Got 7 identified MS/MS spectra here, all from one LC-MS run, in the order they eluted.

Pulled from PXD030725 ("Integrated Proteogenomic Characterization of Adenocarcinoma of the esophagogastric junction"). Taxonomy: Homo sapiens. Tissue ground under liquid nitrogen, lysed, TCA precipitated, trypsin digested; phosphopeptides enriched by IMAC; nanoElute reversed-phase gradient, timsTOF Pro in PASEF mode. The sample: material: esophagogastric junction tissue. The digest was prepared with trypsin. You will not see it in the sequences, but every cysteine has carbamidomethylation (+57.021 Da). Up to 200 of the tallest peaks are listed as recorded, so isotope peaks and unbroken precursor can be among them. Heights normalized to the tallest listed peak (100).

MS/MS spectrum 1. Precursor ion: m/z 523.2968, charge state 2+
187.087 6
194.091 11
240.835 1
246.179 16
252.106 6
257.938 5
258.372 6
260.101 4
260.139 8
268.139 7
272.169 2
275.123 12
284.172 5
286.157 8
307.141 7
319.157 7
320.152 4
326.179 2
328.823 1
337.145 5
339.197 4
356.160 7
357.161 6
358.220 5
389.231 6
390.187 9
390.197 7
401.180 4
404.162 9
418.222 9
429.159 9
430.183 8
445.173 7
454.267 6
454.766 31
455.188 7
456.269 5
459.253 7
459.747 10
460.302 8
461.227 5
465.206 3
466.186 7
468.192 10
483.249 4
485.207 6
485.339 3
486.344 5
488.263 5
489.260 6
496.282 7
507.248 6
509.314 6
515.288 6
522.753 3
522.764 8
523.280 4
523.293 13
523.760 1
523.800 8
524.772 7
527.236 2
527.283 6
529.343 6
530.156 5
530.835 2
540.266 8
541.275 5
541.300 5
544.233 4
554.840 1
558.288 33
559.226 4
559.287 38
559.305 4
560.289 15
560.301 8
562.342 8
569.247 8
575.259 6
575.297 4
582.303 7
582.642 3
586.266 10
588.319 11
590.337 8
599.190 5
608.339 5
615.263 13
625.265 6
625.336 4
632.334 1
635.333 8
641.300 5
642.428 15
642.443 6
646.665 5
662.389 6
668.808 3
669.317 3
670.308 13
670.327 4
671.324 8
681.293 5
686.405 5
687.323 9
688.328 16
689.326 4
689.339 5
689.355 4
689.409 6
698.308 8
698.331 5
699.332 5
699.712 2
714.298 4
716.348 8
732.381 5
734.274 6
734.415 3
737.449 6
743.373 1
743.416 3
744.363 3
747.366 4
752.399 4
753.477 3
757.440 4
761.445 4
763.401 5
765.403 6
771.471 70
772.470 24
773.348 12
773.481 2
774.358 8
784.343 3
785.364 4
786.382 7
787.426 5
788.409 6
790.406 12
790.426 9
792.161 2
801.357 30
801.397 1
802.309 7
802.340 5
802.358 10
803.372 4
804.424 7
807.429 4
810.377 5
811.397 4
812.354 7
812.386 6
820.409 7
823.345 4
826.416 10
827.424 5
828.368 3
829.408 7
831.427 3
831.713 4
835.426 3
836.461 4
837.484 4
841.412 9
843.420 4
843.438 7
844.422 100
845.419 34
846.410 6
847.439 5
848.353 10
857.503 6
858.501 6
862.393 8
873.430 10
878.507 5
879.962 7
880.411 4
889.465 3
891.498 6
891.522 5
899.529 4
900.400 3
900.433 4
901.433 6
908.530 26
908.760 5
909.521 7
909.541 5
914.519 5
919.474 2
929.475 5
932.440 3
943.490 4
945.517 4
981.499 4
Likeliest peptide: HHELILQR 0.95
Chemical formula: C46H76N16O12
Precursor error: -3.6 ppm
From protein: Telomerase protein component 1 (TEP1, Q99973)
Peak annotations: 529.34 = y4, 642.43 = y5, 771.47 = y6, 908.53 = y7, 454.77 = y7^2+, 275.12 = b2, 404.16 = b3, 743.42 = b6, 891.50 = y7-17, 523.29 = precursor^2+, 523.80 = precursor^2+ M+1, 772.47 = y6 M+1, 909.54 = y7 M+1

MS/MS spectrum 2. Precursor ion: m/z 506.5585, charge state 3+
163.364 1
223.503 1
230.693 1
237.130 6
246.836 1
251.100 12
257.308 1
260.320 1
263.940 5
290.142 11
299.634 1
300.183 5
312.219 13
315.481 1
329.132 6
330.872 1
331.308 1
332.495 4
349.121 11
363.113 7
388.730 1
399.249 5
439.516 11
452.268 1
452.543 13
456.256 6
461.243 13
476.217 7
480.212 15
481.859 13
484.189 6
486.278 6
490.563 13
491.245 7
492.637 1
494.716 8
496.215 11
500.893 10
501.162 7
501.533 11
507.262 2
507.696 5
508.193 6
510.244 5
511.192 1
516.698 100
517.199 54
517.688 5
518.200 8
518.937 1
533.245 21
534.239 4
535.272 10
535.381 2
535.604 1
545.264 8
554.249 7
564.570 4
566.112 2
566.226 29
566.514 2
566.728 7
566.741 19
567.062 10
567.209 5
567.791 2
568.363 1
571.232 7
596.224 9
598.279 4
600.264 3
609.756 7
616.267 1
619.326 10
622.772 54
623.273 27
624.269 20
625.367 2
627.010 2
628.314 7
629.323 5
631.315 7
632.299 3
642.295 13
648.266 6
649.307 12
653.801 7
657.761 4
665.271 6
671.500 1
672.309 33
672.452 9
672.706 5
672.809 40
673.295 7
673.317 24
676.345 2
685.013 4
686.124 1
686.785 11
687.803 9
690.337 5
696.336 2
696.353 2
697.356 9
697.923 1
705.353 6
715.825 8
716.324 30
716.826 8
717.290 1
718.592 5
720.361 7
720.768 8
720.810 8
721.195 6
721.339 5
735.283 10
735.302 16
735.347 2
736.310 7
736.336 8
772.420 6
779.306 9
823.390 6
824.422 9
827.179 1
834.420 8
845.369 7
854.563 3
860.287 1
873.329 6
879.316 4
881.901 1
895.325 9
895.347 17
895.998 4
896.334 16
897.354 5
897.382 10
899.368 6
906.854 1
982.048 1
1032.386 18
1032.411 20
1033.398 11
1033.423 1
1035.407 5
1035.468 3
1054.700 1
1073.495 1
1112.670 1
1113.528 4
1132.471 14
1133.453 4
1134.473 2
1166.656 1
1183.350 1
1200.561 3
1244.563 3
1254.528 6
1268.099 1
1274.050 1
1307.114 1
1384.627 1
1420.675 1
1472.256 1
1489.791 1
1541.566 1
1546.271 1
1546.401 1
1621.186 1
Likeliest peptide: SSVLVHCSDGWDR 0.99
Chemical formula: C63H96N20O22S
Precursor error: -12.6 ppm
From protein: Myotubularin (MTM1, Q13496)
Peak annotations: 290.14 = y2, 476.22 = y3, 533.25 = y4, 648.27 = y5, 735.30 = y6, 895.35 = y7, 1032.39 = y8, 516.70 = y8^2+, 566.23 = y9^2+, 1244.56 = y10, 622.77 = y10^2+, 672.31 = y11^2+, 715.83 = y12^2+, 717.29 = y6-18, 508.19 = y8-17^2+, 500.89 = precursor-17^3+, 510.24 = LVHC internal, 517.20 = y8^2+ M+1, 566.73 = y9^2+ M+1, 623.27 = y10^2+ M+1, 672.81 = y11^2+ M+1, 736.31 = y6 M+1, 1033.40 = y8 M+1

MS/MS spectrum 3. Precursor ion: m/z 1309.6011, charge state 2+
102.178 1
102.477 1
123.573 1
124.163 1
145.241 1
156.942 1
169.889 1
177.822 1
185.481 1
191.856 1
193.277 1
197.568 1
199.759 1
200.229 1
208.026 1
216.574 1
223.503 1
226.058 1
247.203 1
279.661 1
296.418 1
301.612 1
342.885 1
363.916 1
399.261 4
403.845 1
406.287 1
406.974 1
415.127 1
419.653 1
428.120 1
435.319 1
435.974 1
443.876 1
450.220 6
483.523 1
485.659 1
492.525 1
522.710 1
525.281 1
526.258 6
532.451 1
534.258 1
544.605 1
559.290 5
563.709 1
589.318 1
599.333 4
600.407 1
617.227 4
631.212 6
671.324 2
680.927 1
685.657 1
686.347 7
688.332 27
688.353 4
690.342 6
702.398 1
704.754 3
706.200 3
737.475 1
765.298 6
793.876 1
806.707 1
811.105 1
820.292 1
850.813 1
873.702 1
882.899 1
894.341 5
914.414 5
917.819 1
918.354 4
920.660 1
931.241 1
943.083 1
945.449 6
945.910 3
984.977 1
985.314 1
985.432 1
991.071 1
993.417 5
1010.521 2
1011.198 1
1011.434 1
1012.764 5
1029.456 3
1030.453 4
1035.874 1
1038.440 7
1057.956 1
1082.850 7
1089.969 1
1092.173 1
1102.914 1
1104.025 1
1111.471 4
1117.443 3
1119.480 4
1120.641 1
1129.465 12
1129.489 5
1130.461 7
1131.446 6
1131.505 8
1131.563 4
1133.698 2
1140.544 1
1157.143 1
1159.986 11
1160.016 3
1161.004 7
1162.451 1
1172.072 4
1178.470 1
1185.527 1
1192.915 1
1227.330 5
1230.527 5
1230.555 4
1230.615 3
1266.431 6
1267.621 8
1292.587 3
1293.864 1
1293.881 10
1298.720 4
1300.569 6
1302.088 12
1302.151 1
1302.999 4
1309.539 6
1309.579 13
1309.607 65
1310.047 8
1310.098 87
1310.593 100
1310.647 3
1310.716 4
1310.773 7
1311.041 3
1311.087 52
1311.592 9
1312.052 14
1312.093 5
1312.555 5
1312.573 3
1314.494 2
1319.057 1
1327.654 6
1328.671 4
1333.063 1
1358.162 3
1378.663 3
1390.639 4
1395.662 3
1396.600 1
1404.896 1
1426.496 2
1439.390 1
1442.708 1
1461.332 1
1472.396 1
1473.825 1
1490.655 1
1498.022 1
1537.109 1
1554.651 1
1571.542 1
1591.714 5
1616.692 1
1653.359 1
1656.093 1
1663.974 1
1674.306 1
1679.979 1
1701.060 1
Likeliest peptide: VTVVCEPEDYVVVSTEM[Oxidation]QSSESK 0.90
Chemical formula: C109H176N26O44S2
Precursor error: +3.9 ppm
From protein: Bifunctional purine biosynthesis protein ATIC (ATIC, P31939)
Peak annotations: 450.22 = y4, 1129.47 = y10, 1030.45 = y18^2+, 1160.02 = y20^2+, 399.26 = b4, 559.29 = b5, 688.33 = b6, 914.41 = b8, 1029.46 = b9, 1390.64 = b12, 1111.47 = y10-18, 1011.43 = b9-18, 1300.57 = precursor-18^2+, 1130.46 = y10 M+1

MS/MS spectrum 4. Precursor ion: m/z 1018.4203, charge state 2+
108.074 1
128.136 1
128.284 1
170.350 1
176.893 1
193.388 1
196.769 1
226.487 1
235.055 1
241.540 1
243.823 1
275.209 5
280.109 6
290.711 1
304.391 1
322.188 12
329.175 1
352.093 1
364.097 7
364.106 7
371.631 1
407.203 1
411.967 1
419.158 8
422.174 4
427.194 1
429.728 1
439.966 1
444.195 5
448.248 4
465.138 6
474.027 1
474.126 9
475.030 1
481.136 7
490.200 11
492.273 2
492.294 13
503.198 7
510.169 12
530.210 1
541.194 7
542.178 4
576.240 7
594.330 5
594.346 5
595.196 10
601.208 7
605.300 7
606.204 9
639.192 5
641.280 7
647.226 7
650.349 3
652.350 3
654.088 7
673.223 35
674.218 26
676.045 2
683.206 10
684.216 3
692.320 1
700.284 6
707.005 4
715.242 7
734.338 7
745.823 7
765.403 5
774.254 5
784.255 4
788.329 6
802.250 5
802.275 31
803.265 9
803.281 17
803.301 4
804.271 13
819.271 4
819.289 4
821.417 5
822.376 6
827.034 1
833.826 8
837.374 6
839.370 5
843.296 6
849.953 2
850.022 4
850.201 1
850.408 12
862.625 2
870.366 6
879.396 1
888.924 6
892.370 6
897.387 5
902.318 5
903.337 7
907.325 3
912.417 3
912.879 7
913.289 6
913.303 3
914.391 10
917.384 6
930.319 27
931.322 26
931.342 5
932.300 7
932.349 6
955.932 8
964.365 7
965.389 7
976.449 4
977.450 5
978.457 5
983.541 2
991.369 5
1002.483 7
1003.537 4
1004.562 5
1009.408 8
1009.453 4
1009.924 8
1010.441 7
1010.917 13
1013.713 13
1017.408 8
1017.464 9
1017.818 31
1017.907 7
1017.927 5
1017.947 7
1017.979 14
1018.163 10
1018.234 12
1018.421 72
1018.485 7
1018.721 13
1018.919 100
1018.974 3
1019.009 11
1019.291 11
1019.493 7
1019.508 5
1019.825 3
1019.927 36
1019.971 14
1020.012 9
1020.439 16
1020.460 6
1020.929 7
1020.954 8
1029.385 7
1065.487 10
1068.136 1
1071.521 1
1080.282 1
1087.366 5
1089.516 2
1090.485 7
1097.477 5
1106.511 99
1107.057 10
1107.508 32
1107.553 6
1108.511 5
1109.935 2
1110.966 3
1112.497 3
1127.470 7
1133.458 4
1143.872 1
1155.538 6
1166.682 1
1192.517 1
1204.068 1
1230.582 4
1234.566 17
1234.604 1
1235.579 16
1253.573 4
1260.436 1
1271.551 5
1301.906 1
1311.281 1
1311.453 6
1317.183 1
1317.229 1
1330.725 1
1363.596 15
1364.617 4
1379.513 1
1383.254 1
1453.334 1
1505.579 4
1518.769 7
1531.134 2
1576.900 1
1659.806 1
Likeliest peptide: SDCFYEQPDEDGTLGFR 0.99
Chemical formula: C87H122N22O33S
Precursor error: -0.2 ppm
From protein: 3'-5' exoribonuclease HELZ2 (HELZ2, Q9BYK8)
Peak annotations: 322.19 = y2, 492.29 = y4, 650.35 = y6, 765.40 = y7, 1009.45 = y9, 1106.51 = y10, 1234.57 = y11, 1363.60 = y12, 837.37 = y14^2+, 917.38 = y15^2+, 510.17 = b4, 673.22 = b5, 802.28 = b6, 930.32 = b7, 784.26 = b6-18, 913.29 = b7-17, 1009.41 = precursor-18^2+, 1009.92 = precursor-17^2+, 1018.42 = precursor^2+, 803.28 = b6 M+1, 931.32 = b7 M+1, 1018.92 = precursor^2+ M+1, 1107.51 = y10 M+1, 1108.51 = y10 M+2, 1235.58 = y11 M+1

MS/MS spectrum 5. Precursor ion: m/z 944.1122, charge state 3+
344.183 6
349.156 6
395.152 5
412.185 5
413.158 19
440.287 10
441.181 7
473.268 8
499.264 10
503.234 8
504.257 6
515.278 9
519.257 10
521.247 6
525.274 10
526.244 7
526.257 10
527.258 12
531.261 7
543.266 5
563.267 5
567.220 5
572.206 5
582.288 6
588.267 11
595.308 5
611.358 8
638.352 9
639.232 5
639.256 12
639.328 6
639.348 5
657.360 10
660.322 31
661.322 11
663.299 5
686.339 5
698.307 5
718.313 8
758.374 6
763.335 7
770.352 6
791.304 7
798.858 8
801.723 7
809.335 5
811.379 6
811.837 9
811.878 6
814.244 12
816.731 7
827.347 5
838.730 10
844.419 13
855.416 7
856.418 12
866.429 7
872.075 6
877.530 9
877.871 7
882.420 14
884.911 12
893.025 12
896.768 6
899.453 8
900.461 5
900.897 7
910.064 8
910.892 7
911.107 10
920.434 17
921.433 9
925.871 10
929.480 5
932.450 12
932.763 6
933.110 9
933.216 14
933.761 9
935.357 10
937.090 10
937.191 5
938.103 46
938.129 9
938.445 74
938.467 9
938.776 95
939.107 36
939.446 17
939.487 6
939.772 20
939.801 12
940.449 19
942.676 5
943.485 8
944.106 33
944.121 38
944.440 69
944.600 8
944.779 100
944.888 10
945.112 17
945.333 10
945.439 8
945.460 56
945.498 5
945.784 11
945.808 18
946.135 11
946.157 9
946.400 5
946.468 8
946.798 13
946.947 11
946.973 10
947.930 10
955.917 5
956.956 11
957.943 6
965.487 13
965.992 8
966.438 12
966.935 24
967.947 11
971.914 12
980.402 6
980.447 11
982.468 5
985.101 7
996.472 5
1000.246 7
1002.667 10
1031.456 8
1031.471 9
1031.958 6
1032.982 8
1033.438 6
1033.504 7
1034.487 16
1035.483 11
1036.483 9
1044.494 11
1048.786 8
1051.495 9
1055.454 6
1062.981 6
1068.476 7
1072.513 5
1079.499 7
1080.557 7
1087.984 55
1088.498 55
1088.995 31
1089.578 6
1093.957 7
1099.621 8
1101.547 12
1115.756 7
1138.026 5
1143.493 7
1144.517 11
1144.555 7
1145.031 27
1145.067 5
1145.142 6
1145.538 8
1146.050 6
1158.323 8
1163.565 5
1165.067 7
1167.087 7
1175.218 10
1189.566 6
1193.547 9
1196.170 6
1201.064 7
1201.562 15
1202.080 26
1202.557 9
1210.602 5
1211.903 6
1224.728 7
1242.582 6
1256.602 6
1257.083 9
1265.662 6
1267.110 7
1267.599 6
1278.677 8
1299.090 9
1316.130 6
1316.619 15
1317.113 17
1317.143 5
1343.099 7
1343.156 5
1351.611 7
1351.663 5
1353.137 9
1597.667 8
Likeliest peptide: QATEILNEYFYSHLSNPYPSEEAK 0.90
Chemical formula: C128H184N30O43
Precursor error: +0.5 ppm
Peak annotations: 563.27 = y5, 660.32 = y6, 920.43 = y8, 1034.49 = y9, 686.34 = y12^2+, 811.38 = y14^2+, 884.91 = y15^2+, 966.44 = y16^2+, 1087.98 = y18^2+, 1144.52 = y19^2+, 1201.06 = y20^2+, 1316.13 = y22^2+, 1351.61 = y23^2+, 543.27 = b5, 899.45 = b8, 798.86 = b13^2+, 855.42 = b14^2+, 1242.58 = b21^2+, 957.94 = y16-17^2+, 1256.60 = y21-18^2+, 1257.08 = y21-17^2+, 1343.10 = y23-17^2+, 412.19 = b4-18, 413.16 = b4-17, 525.27 = b5-18, 526.26 = b5-17, 638.35 = b6-18, 639.33 = b6-17, 882.42 = b8-17, 1044.49 = b9-18, 946.95 = b16-18^2+, 515.28 = a5, 938.10 = precursor-18^3+, 944.11 = precursor^3+, 344.18 = TEI internal, 661.32 = y6 M+1, 811.88 = y14^2+ M+1, 900.46 = b8 M+1, 921.43 = y8 M+1, 938.45 = precursor-18^3+ M+1, 938.78 = precursor-18^3+ M+2, 939.11 = precursor-18^3+ M+3, 944.44 = precursor^3+ M+1, 944.78 = precursor^3+ M+2, 945.11 = precursor^3+ M+3, 966.94 = y16^2+ M+1, 1035.48 = y9 M+1, 1036.48 = y9 M+2, 1201.56 = y20^2+ M+1

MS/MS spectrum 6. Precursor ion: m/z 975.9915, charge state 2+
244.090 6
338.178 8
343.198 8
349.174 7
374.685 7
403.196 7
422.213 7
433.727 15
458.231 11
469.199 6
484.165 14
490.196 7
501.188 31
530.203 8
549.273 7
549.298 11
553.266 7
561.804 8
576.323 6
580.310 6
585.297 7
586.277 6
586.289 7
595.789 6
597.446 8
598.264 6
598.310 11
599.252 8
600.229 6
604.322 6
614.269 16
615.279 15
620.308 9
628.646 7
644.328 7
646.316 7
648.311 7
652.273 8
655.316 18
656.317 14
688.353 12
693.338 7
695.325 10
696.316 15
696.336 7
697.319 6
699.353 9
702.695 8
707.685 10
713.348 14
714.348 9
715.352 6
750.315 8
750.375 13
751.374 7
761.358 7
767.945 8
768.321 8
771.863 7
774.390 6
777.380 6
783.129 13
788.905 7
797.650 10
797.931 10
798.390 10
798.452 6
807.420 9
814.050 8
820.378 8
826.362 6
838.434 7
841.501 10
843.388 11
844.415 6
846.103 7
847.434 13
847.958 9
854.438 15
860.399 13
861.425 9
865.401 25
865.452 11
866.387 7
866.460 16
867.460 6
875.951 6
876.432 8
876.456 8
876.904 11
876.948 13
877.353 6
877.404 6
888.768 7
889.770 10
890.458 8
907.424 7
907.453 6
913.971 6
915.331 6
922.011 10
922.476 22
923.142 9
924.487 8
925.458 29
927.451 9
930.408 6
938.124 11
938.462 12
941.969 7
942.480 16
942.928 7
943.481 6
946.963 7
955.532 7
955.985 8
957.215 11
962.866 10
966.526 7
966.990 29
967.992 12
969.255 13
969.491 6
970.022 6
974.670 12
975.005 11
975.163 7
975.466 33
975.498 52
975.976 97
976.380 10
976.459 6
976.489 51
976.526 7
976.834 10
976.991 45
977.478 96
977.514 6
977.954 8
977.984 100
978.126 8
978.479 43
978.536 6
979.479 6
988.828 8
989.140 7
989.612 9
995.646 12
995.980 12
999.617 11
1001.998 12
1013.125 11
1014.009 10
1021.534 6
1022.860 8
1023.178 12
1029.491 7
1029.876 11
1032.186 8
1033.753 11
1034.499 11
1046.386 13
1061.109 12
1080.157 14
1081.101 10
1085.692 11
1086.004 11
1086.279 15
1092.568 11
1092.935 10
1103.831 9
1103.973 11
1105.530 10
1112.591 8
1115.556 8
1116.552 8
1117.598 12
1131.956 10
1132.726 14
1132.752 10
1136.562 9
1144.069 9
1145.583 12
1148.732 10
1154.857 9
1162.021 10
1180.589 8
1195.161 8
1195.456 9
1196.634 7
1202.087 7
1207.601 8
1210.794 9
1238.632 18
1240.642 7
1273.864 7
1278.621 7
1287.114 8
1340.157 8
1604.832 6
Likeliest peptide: QEQDIVFLIDGSGSISSR 0.90
Chemical formula: C83H135N23O31
Precursor error: -0.5 ppm
From protein: Integrin alpha-X (ITGAX, P20702)
Peak annotations: 549.30 = y5, 693.34 = y7, 750.38 = y8, 865.40 = y9, 1238.63 = y12, 847.43 = y16^2+, 501.19 = b4, 614.27 = b5, 713.35 = b6, 860.40 = b7, 774.39 = y15-18^2+, 838.43 = y16-18^2+, 484.17 = b4-17, 695.33 = b6-18, 696.32 = b6-17, 843.39 = b7-17, 586.28 = a5, 966.99 = precursor-18^2+, 697.32 = b6-17 M+1, 714.35 = b6 M+1, 715.35 = b6 M+2, 751.37 = y8 M+1

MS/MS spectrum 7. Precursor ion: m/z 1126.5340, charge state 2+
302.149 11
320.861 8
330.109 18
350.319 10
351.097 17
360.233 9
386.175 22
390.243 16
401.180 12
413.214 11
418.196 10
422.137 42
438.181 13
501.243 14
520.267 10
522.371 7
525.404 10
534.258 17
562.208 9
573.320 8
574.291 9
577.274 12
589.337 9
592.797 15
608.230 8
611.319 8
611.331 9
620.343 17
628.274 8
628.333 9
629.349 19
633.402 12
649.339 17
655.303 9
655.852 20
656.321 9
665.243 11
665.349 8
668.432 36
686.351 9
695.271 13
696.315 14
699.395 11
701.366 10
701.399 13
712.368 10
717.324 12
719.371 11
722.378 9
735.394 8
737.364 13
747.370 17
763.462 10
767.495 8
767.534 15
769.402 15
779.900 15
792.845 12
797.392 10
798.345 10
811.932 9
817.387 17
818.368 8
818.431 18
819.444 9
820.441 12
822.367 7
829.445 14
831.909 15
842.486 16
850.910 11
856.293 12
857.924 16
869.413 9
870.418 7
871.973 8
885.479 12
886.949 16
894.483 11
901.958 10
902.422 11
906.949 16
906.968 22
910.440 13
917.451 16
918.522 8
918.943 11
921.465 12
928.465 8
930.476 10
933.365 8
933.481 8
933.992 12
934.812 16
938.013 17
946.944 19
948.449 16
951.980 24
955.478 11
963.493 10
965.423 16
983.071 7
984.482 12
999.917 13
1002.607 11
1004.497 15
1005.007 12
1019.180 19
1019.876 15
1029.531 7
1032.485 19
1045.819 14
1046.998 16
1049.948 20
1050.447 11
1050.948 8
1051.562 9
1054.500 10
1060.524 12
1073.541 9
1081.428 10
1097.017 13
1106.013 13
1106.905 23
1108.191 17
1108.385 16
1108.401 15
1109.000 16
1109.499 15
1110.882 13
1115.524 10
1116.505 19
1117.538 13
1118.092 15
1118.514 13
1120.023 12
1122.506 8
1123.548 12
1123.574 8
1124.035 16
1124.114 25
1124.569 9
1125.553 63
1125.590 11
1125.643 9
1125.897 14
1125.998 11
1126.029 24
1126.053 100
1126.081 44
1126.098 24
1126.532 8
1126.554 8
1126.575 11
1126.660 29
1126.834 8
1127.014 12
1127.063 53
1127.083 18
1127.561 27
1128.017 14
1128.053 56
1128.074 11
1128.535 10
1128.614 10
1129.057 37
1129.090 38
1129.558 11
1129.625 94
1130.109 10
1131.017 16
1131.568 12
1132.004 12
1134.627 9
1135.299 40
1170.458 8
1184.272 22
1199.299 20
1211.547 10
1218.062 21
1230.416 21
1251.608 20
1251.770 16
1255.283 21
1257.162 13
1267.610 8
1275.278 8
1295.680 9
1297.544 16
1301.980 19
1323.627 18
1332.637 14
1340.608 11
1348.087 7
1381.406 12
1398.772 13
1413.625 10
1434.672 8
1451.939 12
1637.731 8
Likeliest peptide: LVLTLQVFSHCVCSSVACGD 0.90
Chemical formula: C95H154N26O31S3
Precursor error: +4.4 ppm
From protein: Mucin-6 (MUC6, Q6W4X9)
Peak annotations: 351.10 = y3, 422.14 = y4, 608.23 = y6, 695.27 = y7, 668.43 = b6, 767.50 = b7, 699.40 = b12^2+, 522.37 = b5-18, 857.92 = b15-17^2+, 906.97 = b16-18^2+, 1117.54 = precursor-18^2+, 1126.53 = precursor^2+